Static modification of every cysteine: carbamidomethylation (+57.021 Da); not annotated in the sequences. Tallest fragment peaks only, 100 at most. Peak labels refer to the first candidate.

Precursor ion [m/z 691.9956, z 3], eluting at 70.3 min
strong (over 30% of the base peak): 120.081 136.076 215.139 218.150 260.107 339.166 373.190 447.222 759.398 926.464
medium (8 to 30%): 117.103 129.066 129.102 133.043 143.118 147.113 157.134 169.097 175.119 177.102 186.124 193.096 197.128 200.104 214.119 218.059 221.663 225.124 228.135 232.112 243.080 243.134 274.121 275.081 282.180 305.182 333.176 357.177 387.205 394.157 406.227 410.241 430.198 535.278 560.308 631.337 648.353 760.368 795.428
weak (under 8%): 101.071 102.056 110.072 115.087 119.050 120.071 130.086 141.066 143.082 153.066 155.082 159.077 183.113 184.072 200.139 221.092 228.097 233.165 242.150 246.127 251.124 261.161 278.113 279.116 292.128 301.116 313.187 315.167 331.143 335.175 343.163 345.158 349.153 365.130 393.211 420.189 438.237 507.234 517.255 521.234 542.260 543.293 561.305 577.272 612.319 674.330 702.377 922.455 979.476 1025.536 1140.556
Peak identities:
m/z 147.113: y1
m/z 218.150: y2
m/z 333.176: y3
m/z 447.222: y4
m/z 560.308: y5
m/z 631.337: y6
m/z 702.377: y7
m/z 759.398: y8
m/z 922.455: y9
m/z 979.476: y10
m/z 260.107: b2
m/z 373.190: b3
m/z 543.293: b5
m/z 129.102: y1-H2O
m/z 130.086: y1-NH3
m/z 200.139: y2-H2O
m/z 315.167: y3-H2O
m/z 430.198: y4-NH3
m/z 232.112: a2
m/z 200.104: int. GAA
m/z 274.121: int. GFS-H2O
m/z 275.081: int. GCG
m/z 278.113: int. GYG
m/z 292.128: int. GFS
m/z 301.116: int. NN[Deamidated]A
m/z 313.187: int. GAAI
m/z 331.143: int. LGC
m/z 343.163: int. INN[Deamidated]
m/z 349.153: int. GYGA
m/z 365.130: int. CGF
m/z 387.205: int. CLL
m/z 120.081: imm(F)
m/z 133.043: imm(C(cam))
m/z 136.076: imm(Y)
Shortlist:
- VCLLGCGFSTGYGAAINN[Deamidated]AK, probability 0.98
Elemental formula: C89H140N24O29S2
Precursor error: -0.5 ppm
Explained intensity: 49%
Backbone bonds with an ion: 13 of 19
Organism: Homo sapiens

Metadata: The biological material was derived from Homo sapiens. Experimental condition: material: liver tissue; method: LC-MS/MS, Q Exactive HF. Enzyme used for proteolysis: trypsin. Fragmentation technique: HCD.